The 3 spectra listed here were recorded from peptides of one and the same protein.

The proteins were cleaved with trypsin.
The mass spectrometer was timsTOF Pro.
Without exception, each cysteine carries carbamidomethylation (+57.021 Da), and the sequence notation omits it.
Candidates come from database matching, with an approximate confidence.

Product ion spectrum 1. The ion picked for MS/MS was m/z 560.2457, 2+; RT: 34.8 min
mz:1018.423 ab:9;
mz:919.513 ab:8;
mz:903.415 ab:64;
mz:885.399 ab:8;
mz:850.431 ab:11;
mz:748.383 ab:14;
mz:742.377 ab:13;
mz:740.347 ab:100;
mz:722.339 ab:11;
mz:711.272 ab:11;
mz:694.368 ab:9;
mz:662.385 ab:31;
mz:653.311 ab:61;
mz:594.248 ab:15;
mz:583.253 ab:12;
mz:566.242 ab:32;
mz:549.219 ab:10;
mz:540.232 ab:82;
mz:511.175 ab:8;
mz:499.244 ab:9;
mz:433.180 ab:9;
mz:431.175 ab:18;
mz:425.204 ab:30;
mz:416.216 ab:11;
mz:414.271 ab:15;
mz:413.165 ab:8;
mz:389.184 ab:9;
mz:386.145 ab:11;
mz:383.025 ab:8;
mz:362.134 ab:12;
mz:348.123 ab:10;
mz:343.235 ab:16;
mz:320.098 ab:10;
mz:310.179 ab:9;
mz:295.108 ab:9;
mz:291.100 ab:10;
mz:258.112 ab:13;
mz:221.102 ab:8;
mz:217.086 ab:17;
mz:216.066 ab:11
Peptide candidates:
#1 TDYSLDDYK: secure
Ions assigned: [(310.179, "y2 +YK"), (425.204, "y3 +D"), (540.232, "y4 +D"), (653.311, "y5 +L"), (740.347, "y6 +S"), (903.415, "y7 +Y"), (1018.423, "y8 +D"), (217.086, "b2 +TD"), (722.339, "y6-H2O"), (885.399, "y7-H2O"), (362.134, "b3-H2O"), (431.175, "internal-SLDD")]

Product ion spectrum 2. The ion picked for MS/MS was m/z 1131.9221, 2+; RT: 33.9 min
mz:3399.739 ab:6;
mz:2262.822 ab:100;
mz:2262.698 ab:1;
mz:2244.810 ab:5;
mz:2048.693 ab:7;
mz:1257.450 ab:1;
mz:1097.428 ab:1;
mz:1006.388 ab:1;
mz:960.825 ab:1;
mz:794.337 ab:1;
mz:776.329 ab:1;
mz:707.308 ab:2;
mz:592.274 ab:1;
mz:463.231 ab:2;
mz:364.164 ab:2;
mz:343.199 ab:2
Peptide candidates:
#1 TLQCSGEDDCGDMSDEVGCK: secure
Ions assigned: [(364.164, "y3 +GCK"), (463.231, "y4 +V"), (592.274, "y5 +E"), (707.308, "y6 +D"), (794.337, "y7 +S"), (1097.428, "y10 +GDM"), (1257.450, "y11 +C"), (960.825, "y17(2+)"), (2048.693, "y18 +Q"), (343.199, "b3 +TLQ"), (776.329, "b7"), (1006.388, "b9 +DD"), (2262.822, "p")]

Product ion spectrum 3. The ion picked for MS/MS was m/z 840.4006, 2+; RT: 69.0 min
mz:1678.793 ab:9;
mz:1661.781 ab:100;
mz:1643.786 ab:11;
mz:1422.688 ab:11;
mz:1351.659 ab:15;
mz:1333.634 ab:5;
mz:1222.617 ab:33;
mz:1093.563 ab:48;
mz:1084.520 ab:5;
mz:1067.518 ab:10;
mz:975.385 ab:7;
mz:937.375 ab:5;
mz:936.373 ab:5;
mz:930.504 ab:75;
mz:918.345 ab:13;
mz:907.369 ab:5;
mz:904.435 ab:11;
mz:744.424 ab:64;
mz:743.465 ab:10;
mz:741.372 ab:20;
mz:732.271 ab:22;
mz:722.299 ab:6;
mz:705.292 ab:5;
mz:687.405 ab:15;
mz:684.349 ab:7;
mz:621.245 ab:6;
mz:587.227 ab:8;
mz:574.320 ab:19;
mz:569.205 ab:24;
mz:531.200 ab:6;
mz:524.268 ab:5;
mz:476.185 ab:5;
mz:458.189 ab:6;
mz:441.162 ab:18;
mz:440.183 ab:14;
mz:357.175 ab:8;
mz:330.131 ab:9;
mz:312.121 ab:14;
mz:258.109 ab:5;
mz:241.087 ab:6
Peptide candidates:
#1 QEAEEYWGIENLAK: secure
Ions assigned: [(574.320, "y5"), (687.405, "y6 +I"), (744.424, "y7 +G"), (930.504, "y8 +W"), (1093.563, "y9 +Y"), (1222.617, "y10 +E"), (1351.659, "y11 +E"), (1422.688, "y12 +A"), (258.109, "b2 +QE"), (458.189, "b4 +AE"), (587.227, "b5 +E"), (936.373, "b7 +YW"), (1333.634, "y11-H2O"), (312.121, "b3-NH3"), (440.183, "b4-H2O"), (441.162, "b4-NH3"), (975.385, "b8-H2O"), (330.131, "internal-EAE"), (357.175, "internal-IEN"), (937.375, "b7 M+1")]

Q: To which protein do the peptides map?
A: Complement component C8 beta chain (LOC116045616, A0A8D0AA01, Sander lucioperca).

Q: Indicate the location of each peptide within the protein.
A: TLQCSGEDDCGDMSDEVGCK (137-156), QEAEEYWGIENLAK (164-177), TDYSLDDYK (368-376).

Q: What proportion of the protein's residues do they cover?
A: A total of 43 of 592 residues (7%).